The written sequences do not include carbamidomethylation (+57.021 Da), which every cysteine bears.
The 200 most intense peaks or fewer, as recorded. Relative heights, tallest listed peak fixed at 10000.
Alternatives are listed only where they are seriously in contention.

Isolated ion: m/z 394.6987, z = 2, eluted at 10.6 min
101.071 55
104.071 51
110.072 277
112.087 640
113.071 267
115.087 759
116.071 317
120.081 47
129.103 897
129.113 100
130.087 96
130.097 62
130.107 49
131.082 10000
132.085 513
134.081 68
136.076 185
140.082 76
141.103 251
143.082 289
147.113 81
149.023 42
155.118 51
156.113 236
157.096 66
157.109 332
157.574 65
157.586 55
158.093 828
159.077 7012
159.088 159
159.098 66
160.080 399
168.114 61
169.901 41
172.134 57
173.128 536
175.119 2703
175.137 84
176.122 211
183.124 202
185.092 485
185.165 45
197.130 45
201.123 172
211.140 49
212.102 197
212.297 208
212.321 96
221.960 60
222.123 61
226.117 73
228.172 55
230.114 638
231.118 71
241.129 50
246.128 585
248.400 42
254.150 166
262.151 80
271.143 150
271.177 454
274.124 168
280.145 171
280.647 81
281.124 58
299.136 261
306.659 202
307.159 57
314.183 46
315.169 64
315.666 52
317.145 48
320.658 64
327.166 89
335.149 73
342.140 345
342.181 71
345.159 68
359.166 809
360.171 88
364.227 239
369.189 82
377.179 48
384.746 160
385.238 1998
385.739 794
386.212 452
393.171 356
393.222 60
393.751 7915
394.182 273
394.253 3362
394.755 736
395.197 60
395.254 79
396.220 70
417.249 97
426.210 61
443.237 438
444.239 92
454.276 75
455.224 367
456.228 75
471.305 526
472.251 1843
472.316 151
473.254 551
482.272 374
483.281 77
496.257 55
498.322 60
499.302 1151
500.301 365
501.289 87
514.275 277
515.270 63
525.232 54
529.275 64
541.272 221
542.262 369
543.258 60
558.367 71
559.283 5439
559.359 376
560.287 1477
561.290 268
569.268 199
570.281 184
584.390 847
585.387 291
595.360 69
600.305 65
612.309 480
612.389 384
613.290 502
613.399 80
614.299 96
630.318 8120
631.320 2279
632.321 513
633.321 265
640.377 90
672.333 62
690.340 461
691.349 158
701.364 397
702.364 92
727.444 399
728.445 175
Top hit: SAASLN[-17.0265]SR - 0.75
Precursor neutral mass: 787.383 Da
Explained peaks: 112.087 (immonium R-17), 115.087 (internal AA-28), 129.113 (immonium R), 131.082 (a2), 132.085 (a2 13C), 143.082 (internal AA), 157.109 (y1-18), 158.093 (y1-17), 159.077 (b2), 159.098 (y1-17 13C), 160.080 (b2 13C), 173.128 (internal SL-28), 175.119 (y1), 176.122 (y1 13C), 201.123 (internal SL), 212.102 (b3-18), 230.114 (b3), 231.118 (b3 13C), 262.151 (y2), 271.143 (y5-18^2+), 280.145 (y5^2+), 280.647 (y5^2+ 13C), 299.136 (b4-18), 306.659 (y6-18^2+), 307.159 (y6-18^2+ 13C), 315.666 (y6^2+), 317.145 (b4), 342.140 (y3-17), 342.181 (y7-18^2+), 359.166 (y3), 360.171 (y3 13C), 455.224 (y4-17), 456.228 (y4-17 13C), 472.251 (y4), 473.254 (y4 13C), 541.272 (y5-18), 542.262 (y5-17), 559.283 (y5), 560.287 (y5 13C), 561.290 (y5 13C2), 612.309 (y6-18), 613.290 (y6-17), 614.299 (y6-17 13C), 630.318 (y6), 631.320 (y6 13C), 632.321 (y6 13C2), 633.321 (y6 13C3), 701.364 (y7), 702.364 (y7 13C)

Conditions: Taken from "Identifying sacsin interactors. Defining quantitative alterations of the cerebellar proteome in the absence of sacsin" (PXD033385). Species in the dataset: Homo sapiens and Mus musculus. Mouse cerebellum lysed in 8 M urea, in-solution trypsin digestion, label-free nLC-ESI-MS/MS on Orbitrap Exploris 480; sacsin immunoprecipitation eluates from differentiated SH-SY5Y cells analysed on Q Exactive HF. Proteins were cut into peptides with trypsin. Acquired with HCD fragmentation.